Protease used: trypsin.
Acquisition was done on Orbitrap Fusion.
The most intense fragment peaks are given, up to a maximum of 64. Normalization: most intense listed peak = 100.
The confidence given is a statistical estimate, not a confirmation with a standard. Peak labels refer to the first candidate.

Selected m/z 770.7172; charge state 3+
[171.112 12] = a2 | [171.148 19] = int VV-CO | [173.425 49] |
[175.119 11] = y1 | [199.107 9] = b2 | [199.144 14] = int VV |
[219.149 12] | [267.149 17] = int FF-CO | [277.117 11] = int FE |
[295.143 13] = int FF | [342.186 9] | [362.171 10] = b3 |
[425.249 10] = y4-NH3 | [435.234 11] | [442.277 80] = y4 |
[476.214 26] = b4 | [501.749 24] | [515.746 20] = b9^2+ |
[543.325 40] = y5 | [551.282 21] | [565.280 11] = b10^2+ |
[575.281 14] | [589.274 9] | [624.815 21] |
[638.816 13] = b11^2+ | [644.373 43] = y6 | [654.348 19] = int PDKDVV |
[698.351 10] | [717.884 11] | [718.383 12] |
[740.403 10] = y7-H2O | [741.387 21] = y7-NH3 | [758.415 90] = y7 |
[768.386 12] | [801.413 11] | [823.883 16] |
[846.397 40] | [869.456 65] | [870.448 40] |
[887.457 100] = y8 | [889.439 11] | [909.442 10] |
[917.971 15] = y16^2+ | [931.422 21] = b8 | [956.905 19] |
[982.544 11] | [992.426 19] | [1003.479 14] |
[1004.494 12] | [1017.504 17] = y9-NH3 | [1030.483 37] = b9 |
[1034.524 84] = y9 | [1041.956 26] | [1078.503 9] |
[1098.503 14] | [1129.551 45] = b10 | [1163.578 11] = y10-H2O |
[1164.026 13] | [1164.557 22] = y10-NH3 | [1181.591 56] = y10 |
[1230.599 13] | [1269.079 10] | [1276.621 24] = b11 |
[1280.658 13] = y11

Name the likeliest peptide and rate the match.
  TPYNPDKDVVFFENTTPGLR (0.99)

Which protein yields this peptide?
YhcH/YjgK/YiaL family protein (GPL26_02150, A0A3E2VEZ0, Enterocloster citroniae), residues 96 to 115; number of other genes with the same peptide: 1.